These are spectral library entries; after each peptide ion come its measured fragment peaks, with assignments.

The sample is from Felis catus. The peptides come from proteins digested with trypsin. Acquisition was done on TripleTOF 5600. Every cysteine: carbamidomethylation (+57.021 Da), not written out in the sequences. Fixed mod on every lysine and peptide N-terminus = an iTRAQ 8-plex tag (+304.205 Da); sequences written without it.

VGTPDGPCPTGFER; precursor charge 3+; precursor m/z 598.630
133.043 | 96 [immonium C(cam)]; 143.102 | 99; 158.093 | 95 [y1-NH3+]
162.095 | 89; 163.102 | 141; 175.119 | 380 [y1+]
201.184 | 111; 203.185 | 97; 205.189 | 89
213.086 | 149 [PD internal]; 230.096 | 89; 270.109 | 150 [PDG internal]
277.119 | 93 [FE internal]; 305.218 | 111; 321.155 | 209
366.180 | 152; 375.199 | 121; 376.291 | 107 [a1+]
404.279 | 465 [b1+]; 451.234 | 90 [y3+]; 461.291 | 100
461.307 | 257 [b2+]; 508.242 | 124 [y4+]; 508.266 | 103
518.314 | 92; 534.348 | 161 [a3+]; 544.333 | 209 [b3-H2O+]
544.349 | 160; 562.344 | 378 [b3+]; 609.303 | 217 [y5+]
689.333 | 148 [y6-NH3+]; 706.336 | 549; 706.367 | 999
707.323 | 89; 707.389 | 99; 774.416 | 99 [b5+]
831.445 | 174 [b6+]; 866.383 | 159 [y7+]; 1020.436 | 112
1196.655 | 176
Certainty: 99%

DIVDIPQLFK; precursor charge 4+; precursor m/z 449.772
141.095 | 37; 143.102 | 56; 143.109 | 49
145.107 | 52; 163.104 | 37; 198.124 | 98 [PQ-CO internal]
201.124 | 98; 201.184 | 155; 203.191 | 37
205.195 | 61; 215.100 | 68; 215.125 | 56
219.195 | 119; 221.195 | 50; 226.118 | 350 [PQ internal]
294.187 | 34; 305.211 | 83 [intact tag]; 305.218 | 67
322.234 | 33; 328.195 | 52; 339.205 | 89
419.242 | 64; 420.223 | 386; 420.240 | 999 [b1+]
505.318 | 49; 505.344 | 49; 533.299 | 83
533.320 | 277 [b2+]; 598.380 | 240 [y2+]; 632.374 | 58 [y8++]
632.404 | 33 [b3+]; 711.461 | 131; 711.480 | 51 [y3+]
746.403 | 33; 747.375 | 40; 747.403 | 249
747.434 | 265 [b4+]; 860.488 | 49 [b5+]; 860.528 | 35
861.511 | 46
Certainty: 99%

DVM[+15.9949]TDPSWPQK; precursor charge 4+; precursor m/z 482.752
130.066 | 118; 132.079 | 121; 139.085 | 65
143.108 | 106; 145.107 | 68; 147.110 | 76
149.117 | 87; 153.108 | 131; 157.097 | 100 [PS-CO internal]
159.091 | 900 [immonium W]; 162.094 | 65; 163.098 | 106
175.121 | 119; 185.092 | 65 [PS internal]; 201.184 | 196
203.186 | 151; 205.190 | 87; 219.196 | 168
221.194 | 113; 223.203 | 94; 305.205 | 68
392.246 | 68 [a1+]; 419.234 | 69; 420.238 | 999 [b1+]
433.271 | 164; 451.316 | 608 [y1+]; 519.300 | 478 [b2+]
519.327 | 84; 548.369 | 70; 562.352 | 200 [y2-NH3+]
579.365 | 90; 602.346 | 66 [b3-CH4SO+]; 660.383 | 155
676.422 | 259; 676.428 | 74 [y3+]; 800.388 | 68
818.423 | 71; 822.497 | 71; 882.412 | 100 [b5+]
964.583 | 231
Certainty: 99%

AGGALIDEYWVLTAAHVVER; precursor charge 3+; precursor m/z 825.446
136.076 | 654 [immonium Y]; 145.099 | 226; 159.095 | 999 [immonium W]
175.124 | 226; 219.195 | 255; 376.249 | 396 [b1+]
451.317 | 283; 494.268 | 226; 548.367 | 206
561.317 | 687; 622.333 | 206 [y5-NH3+]; 639.364 | 489 [y5+]
646.422 | 291 [a5+]; 674.389 | 399; 674.406 | 654 [b5+]
674.431 | 538; 710.394 | 453 [y6+]; 781.406 | 453
781.438 | 311 [y7+]; 787.488 | 483 [b6+]; 882.443 | 255
882.471 | 509 [y8+]; 882.491 | 574; 902.503 | 314
902.528 | 512 [b7+]; 902.544 | 371; 995.514 | 283
995.547 | 656; 995.573 | 738 [y9+]; 995.608 | 396
1031.552 | 679 [b8+]; 1031.588 | 569; 1094.614 | 311 [y10+]
1094.664 | 311; 1095.643 | 311; 1166.630 | 383 [a9+]
1194.587 | 226; 1194.632 | 610 [b9+]; 1194.677 | 283
1280.691 | 396 [y11+]
Certainty: 99%

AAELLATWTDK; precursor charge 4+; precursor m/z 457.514
102.056 | 71 [immonium E]; 129.103 | 71; 130.065 | 314
130.091 | 73; 132.080 | 223; 143.101 | 71
143.115 | 111; 145.096 | 81 [AT-CO internal]; 147.109 | 81
159.090 | 582 [immonium W]; 159.100 | 154; 173.094 | 91 [AT internal]
201.183 | 329; 203.189 | 114; 205.188 | 145
215.138 | 131 [EL-CO internal]; 219.193 | 336; 221.199 | 101
243.134 | 81 [EL internal]; 260.131 | 94; 305.208 | 265
305.220 | 111; 348.255 | 81 [a1+]; 376.231 | 131
376.251 | 560 [b1+]; 419.289 | 81 [a2+]; 447.276 | 224
447.295 | 91 [b2+]; 448.291 | 151; 451.309 | 377 [y1+]
451.330 | 142; 566.338 | 252 [y2+]; 576.333 | 999 [b3+]
577.313 | 172; 661.421 | 107 [a4+]; 667.387 | 202 [y3+]
689.391 | 222; 689.416 | 407 [b4+]; 689.436 | 112
802.510 | 121 [b5+]
Certainty: 99%